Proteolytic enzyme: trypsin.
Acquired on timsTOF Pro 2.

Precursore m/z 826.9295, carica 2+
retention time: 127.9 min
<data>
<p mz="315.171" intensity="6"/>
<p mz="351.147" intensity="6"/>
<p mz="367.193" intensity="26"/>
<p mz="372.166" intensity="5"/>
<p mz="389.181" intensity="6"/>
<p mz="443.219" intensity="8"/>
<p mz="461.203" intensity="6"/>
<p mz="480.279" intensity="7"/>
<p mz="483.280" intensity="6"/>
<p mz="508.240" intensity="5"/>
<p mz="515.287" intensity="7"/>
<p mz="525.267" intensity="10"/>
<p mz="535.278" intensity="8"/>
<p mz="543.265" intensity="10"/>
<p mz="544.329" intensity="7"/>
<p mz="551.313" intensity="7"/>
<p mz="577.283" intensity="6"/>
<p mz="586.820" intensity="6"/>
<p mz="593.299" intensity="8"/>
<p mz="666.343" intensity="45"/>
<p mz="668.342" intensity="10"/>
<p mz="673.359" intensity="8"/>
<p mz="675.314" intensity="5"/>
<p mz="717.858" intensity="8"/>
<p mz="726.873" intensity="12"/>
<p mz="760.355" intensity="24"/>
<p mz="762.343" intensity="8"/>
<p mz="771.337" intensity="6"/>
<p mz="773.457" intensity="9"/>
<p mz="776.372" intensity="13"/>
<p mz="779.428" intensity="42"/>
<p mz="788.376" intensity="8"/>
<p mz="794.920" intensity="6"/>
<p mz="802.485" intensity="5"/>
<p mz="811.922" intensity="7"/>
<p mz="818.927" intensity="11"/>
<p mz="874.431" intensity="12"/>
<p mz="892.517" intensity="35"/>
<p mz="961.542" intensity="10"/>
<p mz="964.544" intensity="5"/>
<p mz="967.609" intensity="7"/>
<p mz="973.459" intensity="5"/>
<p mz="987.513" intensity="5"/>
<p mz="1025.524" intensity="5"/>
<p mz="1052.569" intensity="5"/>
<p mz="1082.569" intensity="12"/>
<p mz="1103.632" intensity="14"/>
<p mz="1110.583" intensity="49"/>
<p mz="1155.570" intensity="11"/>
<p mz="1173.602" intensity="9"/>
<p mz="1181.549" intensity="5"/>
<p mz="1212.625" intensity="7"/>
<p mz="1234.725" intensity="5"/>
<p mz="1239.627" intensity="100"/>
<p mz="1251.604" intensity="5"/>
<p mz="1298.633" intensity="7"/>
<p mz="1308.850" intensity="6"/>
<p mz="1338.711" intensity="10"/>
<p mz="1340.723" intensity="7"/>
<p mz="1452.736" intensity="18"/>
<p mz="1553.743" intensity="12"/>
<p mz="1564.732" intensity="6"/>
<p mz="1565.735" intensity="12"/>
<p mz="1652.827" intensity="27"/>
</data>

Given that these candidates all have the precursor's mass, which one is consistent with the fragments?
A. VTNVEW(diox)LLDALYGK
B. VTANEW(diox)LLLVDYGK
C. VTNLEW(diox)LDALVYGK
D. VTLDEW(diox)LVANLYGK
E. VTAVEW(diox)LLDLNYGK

Which one? A, VTNVEW(diox)LLDALYGK. Matched fragment ions of the b and y series: 15 for A, 3 for B, 5 for C, 5 for D and 3 for E.

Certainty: 90%
Assignments: 315.171 = b3, 367.193 = y3, 461.203 = internal EW(diox)L, 480.279 = y4, 525.267 = b5-H2O, 551.313 = y5, 666.343 = y6, 717.858 = y12-H2O²⁺, 726.873 = y12²⁺, 779.428 = y7, 874.431 = b7, 892.517 = y8, 987.513 = b8, 1110.583 = y9, 1155.570 = b10-H2O, 1173.602 = b10, 1239.627 = y10, 1338.711 = y11, 1452.736 = y12